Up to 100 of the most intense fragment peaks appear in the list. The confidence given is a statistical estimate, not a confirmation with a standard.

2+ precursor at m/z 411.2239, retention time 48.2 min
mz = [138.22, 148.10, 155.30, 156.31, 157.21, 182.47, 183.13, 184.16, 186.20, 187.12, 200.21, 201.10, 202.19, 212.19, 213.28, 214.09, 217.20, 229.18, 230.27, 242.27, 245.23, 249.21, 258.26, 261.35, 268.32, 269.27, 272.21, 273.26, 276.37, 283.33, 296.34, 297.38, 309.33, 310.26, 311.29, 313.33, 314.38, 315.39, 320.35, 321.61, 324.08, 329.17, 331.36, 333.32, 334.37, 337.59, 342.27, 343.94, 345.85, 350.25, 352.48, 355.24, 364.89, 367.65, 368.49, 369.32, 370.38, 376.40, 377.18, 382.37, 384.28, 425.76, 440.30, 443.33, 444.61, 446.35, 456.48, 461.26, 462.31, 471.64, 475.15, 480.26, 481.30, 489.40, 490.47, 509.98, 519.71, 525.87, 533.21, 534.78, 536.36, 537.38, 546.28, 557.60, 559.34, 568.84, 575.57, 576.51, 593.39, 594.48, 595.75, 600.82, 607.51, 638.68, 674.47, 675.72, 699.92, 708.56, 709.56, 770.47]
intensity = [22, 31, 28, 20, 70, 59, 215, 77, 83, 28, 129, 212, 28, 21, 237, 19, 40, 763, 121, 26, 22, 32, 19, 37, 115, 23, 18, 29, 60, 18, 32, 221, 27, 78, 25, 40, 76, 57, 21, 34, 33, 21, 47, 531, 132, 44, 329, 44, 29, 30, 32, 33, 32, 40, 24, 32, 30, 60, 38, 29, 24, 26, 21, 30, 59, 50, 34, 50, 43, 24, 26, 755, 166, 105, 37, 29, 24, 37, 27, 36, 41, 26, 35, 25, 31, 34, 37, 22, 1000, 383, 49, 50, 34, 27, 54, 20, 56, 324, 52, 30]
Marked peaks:
333.32 → y3
480.26 → y4
593.39 → y5
297.38 → y5++
229.18 → b2
342.27 → b3
489.40 → b4
186.20 → y2-H2O
201.10 → a2
481.30 → y4 M+1
490.47 → b4 M+1
594.48 → y5 M+1
Assignment: DLIFEGK
Certainty: high, 85%
Chemical formula: C38H60N8O12
Monoisotopic mass: 820.4331 Da
Precursor mass error: +0.2 ppm
Share of listed intensity explained: 53%
Bonds covered: 3 of 6
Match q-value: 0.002
Order not fixed by the main ion series: D1-L2, E5-K7

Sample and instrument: Sample: Sus scrofa domesticus. The sample: strain: Pietrain; material: epididymal spermatozoa; health: mature fertile; fraction: gel band 19; extract: SDS extraction, SDS-PAGE in-gel tryptic digest. The sample was digested using trypsin. Measured on LTQ Orbitrap Velos (CID). Expect fragment mass errors of up to 0.5 m/z.